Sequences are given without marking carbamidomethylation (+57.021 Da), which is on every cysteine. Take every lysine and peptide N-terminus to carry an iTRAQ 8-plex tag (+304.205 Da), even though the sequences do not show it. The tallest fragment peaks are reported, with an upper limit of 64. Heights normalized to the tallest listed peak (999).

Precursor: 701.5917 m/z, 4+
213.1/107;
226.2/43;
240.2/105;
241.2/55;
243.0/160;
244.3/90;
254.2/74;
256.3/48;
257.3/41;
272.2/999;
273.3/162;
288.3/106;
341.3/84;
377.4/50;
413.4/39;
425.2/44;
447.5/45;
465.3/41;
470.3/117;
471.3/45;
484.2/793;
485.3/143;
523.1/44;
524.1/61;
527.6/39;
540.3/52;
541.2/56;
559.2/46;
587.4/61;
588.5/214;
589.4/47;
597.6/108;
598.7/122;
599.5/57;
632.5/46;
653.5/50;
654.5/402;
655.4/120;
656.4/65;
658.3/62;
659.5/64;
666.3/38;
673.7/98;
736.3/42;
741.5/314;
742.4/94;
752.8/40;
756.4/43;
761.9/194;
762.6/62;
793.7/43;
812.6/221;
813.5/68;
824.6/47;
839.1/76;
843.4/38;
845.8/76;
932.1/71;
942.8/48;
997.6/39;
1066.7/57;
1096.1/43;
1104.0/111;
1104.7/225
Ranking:
#1 M(ox)DEQRVDLAGSPDQEASGLPDPR - 0.90
Elemental formula: C108[13C]7H187N34[15N]O44S | Error: -0.7 ppm | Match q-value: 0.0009 | From protein: G-protein-signaling modulator 1 (Gpsm1, Q9R080) | Location: 643-665
Fragment ions:
mz,ion
272.2,y2
484.2,y4
243.0,y4 2+
597.6,y5
654.5,y6
741.5,y7
812.6,y8
824.6,b4
540.3,b6 2+
761.9,b11 2+
932.1,b14 2+
1104.0,b18 2+
485.3,y4 iso1
655.4,y6 iso1
742.4,y7 iso1
813.5,y8 iso1

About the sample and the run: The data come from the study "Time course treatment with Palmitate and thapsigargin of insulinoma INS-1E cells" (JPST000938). Species of origin: Rattus rattus. Experimental condition: material: INS-1E insulinoma cells; strain: INS-1E. Protease: trypsin. Run on LTQ Orbitrap Velos, fragmented with CID. Low-resolution MS/MS; allow 0.5 m/z on fragment masses.